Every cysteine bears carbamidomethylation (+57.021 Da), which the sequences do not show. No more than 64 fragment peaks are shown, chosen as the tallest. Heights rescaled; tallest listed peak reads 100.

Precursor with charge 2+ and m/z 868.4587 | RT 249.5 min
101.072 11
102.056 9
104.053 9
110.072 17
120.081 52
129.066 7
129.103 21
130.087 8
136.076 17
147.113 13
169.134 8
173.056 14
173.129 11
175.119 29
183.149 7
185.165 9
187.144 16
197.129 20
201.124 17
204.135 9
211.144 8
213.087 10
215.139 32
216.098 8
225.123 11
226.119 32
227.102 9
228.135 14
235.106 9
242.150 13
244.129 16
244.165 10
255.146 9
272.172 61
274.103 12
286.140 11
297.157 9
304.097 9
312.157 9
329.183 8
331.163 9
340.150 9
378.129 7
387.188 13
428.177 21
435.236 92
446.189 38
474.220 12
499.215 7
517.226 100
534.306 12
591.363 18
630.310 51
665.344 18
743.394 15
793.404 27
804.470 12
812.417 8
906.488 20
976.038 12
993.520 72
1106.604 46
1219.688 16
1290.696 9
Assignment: (carb)-SLSDALISLQMVYPR [0.99]
Chemical formula: C76H126N20O24S
Error: +3.1 ppm
Protein's organism: Homo sapiens
Order not shown by the fragments: S1-L2
Annotation: 101.072 (immonium Q), 104.053 (immonium M), 136.076 (immonium Y), 173.129 (internal LS-CO), 175.119 (y1), 201.124 (internal LS), 226.119 (b2-H2O), 242.150 (internal LQ), 244.129 (b2), 255.146 (y2-NH3), 272.172 (y2), 274.103 (internal SDA), 329.183 (internal SLQ), 331.163 (b3), 387.188 (internal LSDA), 428.177 (b4-H2O), 435.236 (y3), 446.189 (b4), 499.215 (b5-H2O), 517.226 (b5), 534.306 (y4), 630.310 (b6), 665.344 (y5), 743.394 (b7), 793.404 (y6), 812.417 (b8-H2O), 906.488 (y7), 993.520 (y8), 1106.604 (y9), 1219.688 (y10)

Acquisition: The sample under study is from Homo sapiens. The sample: material: cell line; strain: SNU119. Proteolysis: trypsin. Fragmentation: HCD.